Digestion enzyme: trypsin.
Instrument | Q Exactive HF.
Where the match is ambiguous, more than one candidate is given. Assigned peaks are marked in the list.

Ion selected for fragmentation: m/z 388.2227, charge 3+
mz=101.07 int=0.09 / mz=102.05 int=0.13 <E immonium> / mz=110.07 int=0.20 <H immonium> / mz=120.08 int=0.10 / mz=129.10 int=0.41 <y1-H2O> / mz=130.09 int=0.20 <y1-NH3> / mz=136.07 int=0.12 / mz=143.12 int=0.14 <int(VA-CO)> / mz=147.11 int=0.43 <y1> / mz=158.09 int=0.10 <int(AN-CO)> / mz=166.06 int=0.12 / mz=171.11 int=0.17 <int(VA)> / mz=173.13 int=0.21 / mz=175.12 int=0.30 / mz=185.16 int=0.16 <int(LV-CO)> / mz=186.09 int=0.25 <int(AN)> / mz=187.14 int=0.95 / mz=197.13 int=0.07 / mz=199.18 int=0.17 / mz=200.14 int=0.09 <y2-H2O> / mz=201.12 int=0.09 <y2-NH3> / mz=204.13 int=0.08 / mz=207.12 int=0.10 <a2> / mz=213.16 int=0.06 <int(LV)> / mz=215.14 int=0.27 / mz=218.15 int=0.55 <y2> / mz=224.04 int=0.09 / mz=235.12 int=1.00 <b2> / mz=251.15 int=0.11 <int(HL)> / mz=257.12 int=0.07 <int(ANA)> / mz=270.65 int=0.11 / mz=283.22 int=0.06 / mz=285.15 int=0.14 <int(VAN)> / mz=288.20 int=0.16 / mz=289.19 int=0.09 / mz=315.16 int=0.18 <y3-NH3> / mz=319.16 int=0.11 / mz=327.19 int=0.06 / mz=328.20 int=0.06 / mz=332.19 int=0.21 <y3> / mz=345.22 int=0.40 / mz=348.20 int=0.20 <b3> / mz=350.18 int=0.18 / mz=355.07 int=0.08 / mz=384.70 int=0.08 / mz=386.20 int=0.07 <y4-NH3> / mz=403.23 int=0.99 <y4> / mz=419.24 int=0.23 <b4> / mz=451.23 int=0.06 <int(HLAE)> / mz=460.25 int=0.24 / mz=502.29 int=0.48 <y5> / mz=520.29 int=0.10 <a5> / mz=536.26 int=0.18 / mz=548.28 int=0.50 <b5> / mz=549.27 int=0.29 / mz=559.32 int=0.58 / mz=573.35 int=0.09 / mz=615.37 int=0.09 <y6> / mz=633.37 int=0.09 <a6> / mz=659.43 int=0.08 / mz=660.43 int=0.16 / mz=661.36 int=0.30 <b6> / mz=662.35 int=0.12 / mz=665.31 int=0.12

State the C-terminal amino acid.
Lysine (K)

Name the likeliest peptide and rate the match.
  PHLAELVANAK	confident, 99%

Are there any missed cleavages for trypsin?
Missed sites: 0.